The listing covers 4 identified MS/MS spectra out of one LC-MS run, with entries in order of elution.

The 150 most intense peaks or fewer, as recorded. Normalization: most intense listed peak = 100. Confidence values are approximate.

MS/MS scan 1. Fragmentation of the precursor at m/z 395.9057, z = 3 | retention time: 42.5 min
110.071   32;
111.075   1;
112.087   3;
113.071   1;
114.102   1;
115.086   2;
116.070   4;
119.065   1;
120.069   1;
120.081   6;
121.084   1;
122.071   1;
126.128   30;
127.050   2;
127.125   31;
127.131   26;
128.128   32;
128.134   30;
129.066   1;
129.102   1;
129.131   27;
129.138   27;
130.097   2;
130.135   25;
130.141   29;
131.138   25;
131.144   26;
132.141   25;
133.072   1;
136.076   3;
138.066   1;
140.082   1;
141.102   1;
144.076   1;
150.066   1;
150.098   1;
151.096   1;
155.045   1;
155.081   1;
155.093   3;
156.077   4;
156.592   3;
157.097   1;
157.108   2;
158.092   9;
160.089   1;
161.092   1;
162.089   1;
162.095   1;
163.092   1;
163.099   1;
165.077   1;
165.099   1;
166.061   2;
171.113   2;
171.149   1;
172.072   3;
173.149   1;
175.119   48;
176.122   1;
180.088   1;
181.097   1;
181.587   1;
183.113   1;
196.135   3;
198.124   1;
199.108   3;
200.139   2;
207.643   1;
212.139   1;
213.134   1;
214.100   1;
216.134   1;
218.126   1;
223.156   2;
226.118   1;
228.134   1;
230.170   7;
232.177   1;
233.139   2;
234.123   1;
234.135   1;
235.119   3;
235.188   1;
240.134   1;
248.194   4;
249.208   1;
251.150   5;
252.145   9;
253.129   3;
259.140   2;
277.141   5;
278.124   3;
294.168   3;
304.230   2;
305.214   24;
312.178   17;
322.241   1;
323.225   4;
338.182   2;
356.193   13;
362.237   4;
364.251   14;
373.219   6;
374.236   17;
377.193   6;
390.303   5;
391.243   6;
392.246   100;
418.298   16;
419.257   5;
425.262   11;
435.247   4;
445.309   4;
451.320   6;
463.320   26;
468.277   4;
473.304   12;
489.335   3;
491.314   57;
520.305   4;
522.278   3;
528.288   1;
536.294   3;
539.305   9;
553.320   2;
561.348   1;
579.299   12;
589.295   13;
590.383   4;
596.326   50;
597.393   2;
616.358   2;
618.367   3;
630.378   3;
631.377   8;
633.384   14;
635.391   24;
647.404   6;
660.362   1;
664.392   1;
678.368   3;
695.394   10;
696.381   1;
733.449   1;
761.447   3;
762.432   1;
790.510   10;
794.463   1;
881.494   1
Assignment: [TMTpro]-SVVGNLHR (99%)
Precursor error: +0.2 ppm
Share of listed intensity explained: 72%
Observed mass: 1184.695 Da
Ion assignments:
immonium H: 110.071
immonium H M+1: 111.075
immonium R-NH3: 112.087
reporter ion: 126.128
reporter ion: 127.125
reporter ion: 127.131
reporter ion: 128.128
reporter ion: 128.134
int. VG-CO: 129.102
reporter ion: 129.131
reporter ion: 129.138
reporter ion: 130.135
reporter ion: 130.141
reporter ion: 131.138
reporter ion: 131.144
reporter ion: 132.141
int. GN-CO: 144.076
y2++: 156.592
int. VG: 157.097
y1-H2O: 157.108
y1-NH3: 158.092
int. GN: 172.072
y1: 175.119
y1 M+1: 176.122
int. NL-CO: 200.139
y3++: 213.134
int. LH-CO: 223.156
int. NL: 228.134
int. LH: 251.150
y2-H2O: 294.168
intact tag: 305.214
y2: 312.178
a1: 364.251
b1: 392.246
y3: 425.262
a2: 463.320
b2-H2O: 473.304
b2: 491.314
y4-NH3: 522.278
y4: 539.305
y5-NH3: 579.299
b3: 590.383
y5: 596.326
b4: 647.404
y6-NH3: 678.368
y6: 695.394
a5: 733.449
b5: 761.447
y7: 794.463

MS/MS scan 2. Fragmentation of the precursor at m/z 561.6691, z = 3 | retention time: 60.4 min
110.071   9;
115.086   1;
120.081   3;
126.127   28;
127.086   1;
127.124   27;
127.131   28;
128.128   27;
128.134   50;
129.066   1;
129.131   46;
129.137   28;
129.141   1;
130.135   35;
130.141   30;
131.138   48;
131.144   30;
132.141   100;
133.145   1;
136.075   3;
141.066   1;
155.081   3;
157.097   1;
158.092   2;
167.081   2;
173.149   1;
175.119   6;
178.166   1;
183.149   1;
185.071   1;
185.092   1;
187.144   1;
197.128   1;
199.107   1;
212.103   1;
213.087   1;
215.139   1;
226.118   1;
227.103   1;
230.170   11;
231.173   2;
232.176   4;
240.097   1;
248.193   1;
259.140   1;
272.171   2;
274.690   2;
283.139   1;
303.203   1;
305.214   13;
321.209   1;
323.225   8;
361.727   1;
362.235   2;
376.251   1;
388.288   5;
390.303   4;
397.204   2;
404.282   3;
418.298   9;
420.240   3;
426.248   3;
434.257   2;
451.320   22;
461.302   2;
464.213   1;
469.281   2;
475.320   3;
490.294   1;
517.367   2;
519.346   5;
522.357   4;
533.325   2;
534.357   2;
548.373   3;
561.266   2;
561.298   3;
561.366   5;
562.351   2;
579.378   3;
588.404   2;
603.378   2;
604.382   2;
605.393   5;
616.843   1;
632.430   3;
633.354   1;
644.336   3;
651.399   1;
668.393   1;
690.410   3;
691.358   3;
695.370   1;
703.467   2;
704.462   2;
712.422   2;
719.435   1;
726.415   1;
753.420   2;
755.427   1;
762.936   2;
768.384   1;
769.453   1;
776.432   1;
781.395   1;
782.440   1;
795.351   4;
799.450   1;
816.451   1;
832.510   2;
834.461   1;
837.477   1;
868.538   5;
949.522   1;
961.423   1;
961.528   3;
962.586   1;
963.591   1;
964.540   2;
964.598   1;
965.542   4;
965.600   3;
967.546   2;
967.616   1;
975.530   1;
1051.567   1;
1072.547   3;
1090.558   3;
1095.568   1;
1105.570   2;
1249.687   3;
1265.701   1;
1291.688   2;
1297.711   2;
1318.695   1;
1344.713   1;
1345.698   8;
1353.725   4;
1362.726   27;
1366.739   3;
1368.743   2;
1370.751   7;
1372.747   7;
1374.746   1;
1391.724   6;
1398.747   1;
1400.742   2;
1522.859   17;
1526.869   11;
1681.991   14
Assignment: [TMTpro]-LTIAEERDK[TMTpro] (90%)
Precursor error: -0.3 ppm
Share of listed intensity explained: 62%
Observed mass: 1681.985 Da
Ion assignments:
reporter ion: 126.127
reporter ion: 127.124
reporter ion: 127.131
reporter ion: 128.128
reporter ion: 128.134
reporter ion: 129.131
reporter ion: 129.137
reporter ion: 129.141
reporter ion: 130.135
reporter ion: 130.141
reporter ion: 131.138
reporter ion: 131.144
reporter ion: 132.141
reporter ion: 133.145
intact tag: 305.214
y3++: 361.727
a1: 390.303
b1: 418.298
y4++: 426.248
y1: 451.320
b2: 519.346
b8++: 616.843
b3: 632.430
y8++: 633.354
b4: 703.467
b5: 832.510
y4-NH3: 834.461
y6: 1051.567
y8: 1265.701

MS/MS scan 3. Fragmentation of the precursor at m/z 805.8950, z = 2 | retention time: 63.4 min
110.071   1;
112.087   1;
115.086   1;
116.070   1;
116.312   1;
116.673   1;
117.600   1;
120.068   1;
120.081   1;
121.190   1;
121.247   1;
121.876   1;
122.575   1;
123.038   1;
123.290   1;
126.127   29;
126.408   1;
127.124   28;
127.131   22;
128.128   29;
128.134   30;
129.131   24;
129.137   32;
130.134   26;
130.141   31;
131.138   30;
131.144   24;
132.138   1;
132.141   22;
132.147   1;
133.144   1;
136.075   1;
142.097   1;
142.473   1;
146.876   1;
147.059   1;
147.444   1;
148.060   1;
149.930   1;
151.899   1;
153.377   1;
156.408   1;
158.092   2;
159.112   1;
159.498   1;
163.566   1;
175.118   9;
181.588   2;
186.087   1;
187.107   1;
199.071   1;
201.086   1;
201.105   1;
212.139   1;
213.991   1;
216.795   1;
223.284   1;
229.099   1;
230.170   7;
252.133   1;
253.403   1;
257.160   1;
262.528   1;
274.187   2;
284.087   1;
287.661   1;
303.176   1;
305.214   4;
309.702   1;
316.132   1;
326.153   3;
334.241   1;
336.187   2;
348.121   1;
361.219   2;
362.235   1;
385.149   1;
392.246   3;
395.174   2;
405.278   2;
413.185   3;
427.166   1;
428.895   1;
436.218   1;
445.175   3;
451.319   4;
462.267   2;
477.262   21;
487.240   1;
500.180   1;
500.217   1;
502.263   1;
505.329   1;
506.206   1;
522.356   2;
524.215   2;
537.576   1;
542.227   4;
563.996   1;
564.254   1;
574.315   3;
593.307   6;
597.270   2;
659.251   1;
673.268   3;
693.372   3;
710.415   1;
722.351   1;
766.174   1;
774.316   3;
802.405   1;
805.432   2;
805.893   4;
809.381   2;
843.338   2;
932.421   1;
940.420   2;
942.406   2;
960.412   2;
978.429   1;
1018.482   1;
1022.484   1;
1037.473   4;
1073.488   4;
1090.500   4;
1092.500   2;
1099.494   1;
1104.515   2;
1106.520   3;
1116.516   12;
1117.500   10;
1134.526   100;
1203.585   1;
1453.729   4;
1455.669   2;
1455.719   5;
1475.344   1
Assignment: [TMTpro]-GDPPMSEMTSVR (99%)
Precursor error: -0.6 ppm
Share of listed intensity explained: 82%
Observed mass: 1609.775 Da
Ion assignments:
immonium R-NH3: 112.087
reporter ion: 126.127
reporter ion: 127.124
reporter ion: 127.131
reporter ion: 128.128
reporter ion: 128.134
reporter ion: 129.131
reporter ion: 129.137
reporter ion: 130.134
reporter ion: 130.141
reporter ion: 131.138
reporter ion: 131.144
reporter ion: 132.138
reporter ion: 132.141
reporter ion: 132.147
reporter ion: 133.144
y1-NH3: 158.092
int. SV-CO: 159.112
y1: 175.118
int. SV: 187.107
int. PM-CO: 201.105
int. PM: 229.099
y2-NH3: 257.160
y2: 274.187
intact tag: 305.214
int. PMS: 316.132
int. PPM: 326.153
a1: 334.241
int. MSE: 348.121
y3: 361.219
b1: 362.235
int. PPMS: 413.185
int. PMSE: 445.175
y4: 462.267
b2: 477.262
int. PPMSE: 542.227
b3: 574.315
y5: 593.307
int. PPMSEM: 673.268
y6: 722.351
b5: 802.405
prec++: 805.893
y7: 809.381
y8: 940.420
b7: 1018.482
y9: 1037.473
y10-H2O: 1116.516
y10-NH3: 1117.500
y10: 1134.526

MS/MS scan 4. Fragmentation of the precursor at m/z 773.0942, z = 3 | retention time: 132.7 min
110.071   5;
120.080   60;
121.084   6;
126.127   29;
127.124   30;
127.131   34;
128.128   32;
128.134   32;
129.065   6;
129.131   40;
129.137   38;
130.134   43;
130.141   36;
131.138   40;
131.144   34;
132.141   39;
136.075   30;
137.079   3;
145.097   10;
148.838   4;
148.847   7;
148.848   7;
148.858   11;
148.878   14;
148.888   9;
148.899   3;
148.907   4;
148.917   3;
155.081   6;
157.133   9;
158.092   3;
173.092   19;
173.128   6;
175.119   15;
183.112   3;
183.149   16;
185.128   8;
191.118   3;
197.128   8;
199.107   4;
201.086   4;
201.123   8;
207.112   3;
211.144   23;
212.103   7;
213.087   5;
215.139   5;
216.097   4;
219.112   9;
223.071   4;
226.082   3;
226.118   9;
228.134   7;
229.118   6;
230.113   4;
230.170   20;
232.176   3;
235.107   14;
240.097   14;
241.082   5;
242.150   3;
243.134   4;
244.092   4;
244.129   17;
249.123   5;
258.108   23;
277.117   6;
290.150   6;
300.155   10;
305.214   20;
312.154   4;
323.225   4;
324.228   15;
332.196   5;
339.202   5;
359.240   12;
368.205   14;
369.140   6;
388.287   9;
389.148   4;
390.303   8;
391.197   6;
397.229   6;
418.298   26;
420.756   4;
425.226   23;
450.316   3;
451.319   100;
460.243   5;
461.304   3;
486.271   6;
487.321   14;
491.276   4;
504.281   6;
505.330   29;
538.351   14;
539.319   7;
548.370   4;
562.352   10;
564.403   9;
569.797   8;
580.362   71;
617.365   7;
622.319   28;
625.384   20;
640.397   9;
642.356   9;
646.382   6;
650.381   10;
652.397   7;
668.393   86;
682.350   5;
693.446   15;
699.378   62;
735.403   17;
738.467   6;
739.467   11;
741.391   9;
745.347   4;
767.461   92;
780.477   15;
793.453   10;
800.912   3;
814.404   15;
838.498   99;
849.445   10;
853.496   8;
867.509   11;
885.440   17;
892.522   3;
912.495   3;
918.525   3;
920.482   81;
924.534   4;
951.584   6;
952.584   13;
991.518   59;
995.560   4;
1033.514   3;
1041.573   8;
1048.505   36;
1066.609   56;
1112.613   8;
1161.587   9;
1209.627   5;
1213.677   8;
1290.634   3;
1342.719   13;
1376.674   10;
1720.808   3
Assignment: [TMTpro]-DAMLNAAFALAADISSK[TMTpro] (99%)
Precursor error: -1.6 ppm
Share of listed intensity explained: 39%
Observed mass: 2316.261 Da
Ion assignments:
immonium F: 120.080
immonium F M+1: 121.084
reporter ion: 126.127
reporter ion: 127.124
reporter ion: 127.131
reporter ion: 128.128
reporter ion: 128.134
reporter ion: 129.131
reporter ion: 129.137
reporter ion: 130.134
reporter ion: 130.141
reporter ion: 131.138
reporter ion: 131.144
reporter ion: 132.141
int. AAD: 258.108
int. AAF: 290.150
int. ADI: 300.155
intact tag: 305.214
int. FAL: 332.196
y1: 451.319
b2: 491.276
y2: 538.351
b3: 622.319
y3: 625.384
b4: 735.403
y4: 738.467
b5: 849.445
y5: 853.496
b6: 920.482
y6: 924.534
b7: 991.518
y7: 995.560
b9: 1209.627

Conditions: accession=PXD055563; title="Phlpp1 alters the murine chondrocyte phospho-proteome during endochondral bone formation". The sample was taken from Mus musculus. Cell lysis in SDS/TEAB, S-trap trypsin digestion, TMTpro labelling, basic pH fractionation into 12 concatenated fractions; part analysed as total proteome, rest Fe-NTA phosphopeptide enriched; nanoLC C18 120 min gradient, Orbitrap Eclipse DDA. The sample: material: chondrocytes; extract: total protein (unenriched); fraction: 05. Digestion was done with trypsin.